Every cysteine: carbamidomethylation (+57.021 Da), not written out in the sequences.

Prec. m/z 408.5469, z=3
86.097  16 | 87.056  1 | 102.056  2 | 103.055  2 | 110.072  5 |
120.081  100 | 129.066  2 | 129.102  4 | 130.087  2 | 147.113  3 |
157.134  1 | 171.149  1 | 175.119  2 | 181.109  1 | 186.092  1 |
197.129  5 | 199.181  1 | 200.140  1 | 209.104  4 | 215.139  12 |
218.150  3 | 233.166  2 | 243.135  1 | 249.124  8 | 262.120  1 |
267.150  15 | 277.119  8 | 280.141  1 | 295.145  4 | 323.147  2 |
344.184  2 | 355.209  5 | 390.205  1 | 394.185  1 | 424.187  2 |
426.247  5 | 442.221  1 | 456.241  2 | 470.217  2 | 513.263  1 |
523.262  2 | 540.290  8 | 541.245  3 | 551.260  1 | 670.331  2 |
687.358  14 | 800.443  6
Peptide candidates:
  FFELFNAHAK	0.50
  FFEIFNAHAK	0.50
Neutral mass: 1222.619 Da
Fragment matches for the first candidate:
147.11	y1
218.15	y2
355.21	y3
426.25	y4
540.29	y5
687.36	y6
344.18	y6^2
800.44	y7
295.15	b2
424.19	b3
129.10	y1-H2O
130.09	y1-NH3
200.14	y2-H2O
523.26	y5-NH3
670.33	y6-NH3
456.24	y8-H2O^2
267.15	a2
181.11	internal AH-CO
209.10	internal AH
215.14	internal EL-CO
243.14	internal EL
249.12	internal FE-CO
262.12	internal FN
277.12	internal FE
280.14	internal AHA
323.15	internal NAH
390.21	internal FEL
394.19	internal NAHA
470.22	internal FNAH
86.10	imm L/I
87.06	imm N
102.06	imm E
110.07	imm H
120.08	imm F

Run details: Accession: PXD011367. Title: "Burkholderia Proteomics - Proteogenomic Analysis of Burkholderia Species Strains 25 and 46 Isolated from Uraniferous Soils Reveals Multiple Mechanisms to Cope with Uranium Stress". Organism: Burkholderia sp. H5.7(2011). Sample conditions: strain: SRS-46; genome: SAMN08567954; material: cells; treatment: untreated (no uranium); dose: 0 µM uranium; time: 1 day; medium: 4 M medium with 0.04% yeast extract. Proteolysis was carried out with trypsin. Source instrument: Q Exactive.